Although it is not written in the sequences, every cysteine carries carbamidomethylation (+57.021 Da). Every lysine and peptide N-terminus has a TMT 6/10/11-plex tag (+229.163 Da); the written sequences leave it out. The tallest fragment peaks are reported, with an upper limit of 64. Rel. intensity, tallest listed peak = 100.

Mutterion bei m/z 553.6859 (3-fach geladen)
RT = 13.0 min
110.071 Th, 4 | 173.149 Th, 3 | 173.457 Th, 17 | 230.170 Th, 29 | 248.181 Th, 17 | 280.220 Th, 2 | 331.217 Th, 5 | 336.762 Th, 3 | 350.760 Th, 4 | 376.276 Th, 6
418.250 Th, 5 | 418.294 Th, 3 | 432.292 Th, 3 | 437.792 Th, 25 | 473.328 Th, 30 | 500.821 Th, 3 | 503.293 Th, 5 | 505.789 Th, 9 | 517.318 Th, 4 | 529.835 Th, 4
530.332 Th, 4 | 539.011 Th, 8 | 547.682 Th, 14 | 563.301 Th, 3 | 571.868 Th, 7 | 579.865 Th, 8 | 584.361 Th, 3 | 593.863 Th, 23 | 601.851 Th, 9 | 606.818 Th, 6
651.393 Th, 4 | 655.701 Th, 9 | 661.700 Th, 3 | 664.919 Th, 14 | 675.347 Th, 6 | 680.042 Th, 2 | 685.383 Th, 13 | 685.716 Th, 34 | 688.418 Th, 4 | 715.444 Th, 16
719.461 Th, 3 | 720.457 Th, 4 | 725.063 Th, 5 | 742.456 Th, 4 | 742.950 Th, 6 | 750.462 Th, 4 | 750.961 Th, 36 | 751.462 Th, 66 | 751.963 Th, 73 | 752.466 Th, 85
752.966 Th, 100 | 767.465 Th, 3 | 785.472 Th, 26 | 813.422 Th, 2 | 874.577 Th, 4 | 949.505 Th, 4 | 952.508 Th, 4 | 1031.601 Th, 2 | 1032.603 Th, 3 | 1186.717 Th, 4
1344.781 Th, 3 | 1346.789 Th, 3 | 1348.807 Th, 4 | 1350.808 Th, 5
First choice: TSVKPSQPK 99%
Modifications: only the fixed ones; Molecular formula: C66[13C]12H134N15[15N]3O20; Precursor mass error: +1.4 ppm; Bonds covered: 8 of 8; Protein: Thioredoxin domain-containing protein 2 (TXNDC2, Q86VQ3); Species: Homo sapiens; Neutral mass: 1658.036 Da; Order not fixed by the main ion series: none
Annotated peaks:
cleaved tag	230.170
b1	331.217
y1	376.276
b2	418.250
b4^2	437.792
y2	473.328
b3	517.318
b6^2	529.835
b6^2 13C	530.332
precursor-H2O^3	547.682
y6^2	571.868
y3-NH3	584.361
b7^2	593.863
y8^2	664.919
y4	688.418
y5-H2O	767.465
y5	785.472
b4	874.577
b7	1186.717

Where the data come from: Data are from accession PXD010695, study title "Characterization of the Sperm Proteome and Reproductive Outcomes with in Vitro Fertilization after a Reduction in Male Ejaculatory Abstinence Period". Sample species: Homo sapiens. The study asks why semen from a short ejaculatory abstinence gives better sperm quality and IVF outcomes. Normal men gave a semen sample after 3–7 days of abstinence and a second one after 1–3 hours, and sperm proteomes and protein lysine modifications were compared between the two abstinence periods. The sample: material: sperm from semen; clinical group: normal. Enzyme used for proteolysis: trypsin. Instrument and fragmentation method: Orbitrap Fusion, HCD.